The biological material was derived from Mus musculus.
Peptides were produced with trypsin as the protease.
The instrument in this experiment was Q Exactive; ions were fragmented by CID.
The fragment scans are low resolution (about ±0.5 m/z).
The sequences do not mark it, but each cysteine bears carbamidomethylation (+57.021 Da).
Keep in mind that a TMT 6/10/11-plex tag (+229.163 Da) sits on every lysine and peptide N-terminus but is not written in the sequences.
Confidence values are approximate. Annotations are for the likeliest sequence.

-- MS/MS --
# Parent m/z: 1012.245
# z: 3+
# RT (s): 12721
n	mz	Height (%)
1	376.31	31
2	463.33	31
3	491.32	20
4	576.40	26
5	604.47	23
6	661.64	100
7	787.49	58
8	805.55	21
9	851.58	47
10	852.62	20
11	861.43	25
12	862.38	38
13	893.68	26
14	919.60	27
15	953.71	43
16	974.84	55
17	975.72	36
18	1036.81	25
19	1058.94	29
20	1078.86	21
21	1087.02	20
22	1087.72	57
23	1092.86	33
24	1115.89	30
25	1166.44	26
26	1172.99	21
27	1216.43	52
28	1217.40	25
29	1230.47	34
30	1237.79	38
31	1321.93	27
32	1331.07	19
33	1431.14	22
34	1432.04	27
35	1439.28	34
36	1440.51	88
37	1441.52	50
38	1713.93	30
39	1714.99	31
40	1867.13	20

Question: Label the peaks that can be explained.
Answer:
- y1 +K, 376.31
- y2 +S, 463.33
- y3 +I, 576.40
- y5 +FQ, 851.58
- y7 +KI, 1321.93
- y7^2, 661.64
- y11^2, 861.43
- y13^2 +PE, 974.84
- y15^2 +PA, 1058.94
- y16^2 +G, 1087.02
- y17^2 +G, 1115.89
- y18^2 +N, 1172.99
- y19^2 +S, 1216.43
- b2 +FN, 491.32
- b3 +I, 604.47
- b5 +SN, 805.55
- b6 +G, 862.38
- b7 +G, 919.60
- b15, 1713.93
- b17^2 +KI, 1092.86
- b18^2 +F, 1166.44
- b19^2 +Q, 1230.47
- b5-H2O, 787.49
- y5 M+1, 852.62
- b15 M+1, 1714.99

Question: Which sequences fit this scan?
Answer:
* FNISNGGPAPEAITDKIFQISK 99%

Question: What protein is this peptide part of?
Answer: Phosphoglucomutase-1 (Pgm1, Q9D0F9), residues 131 to 152.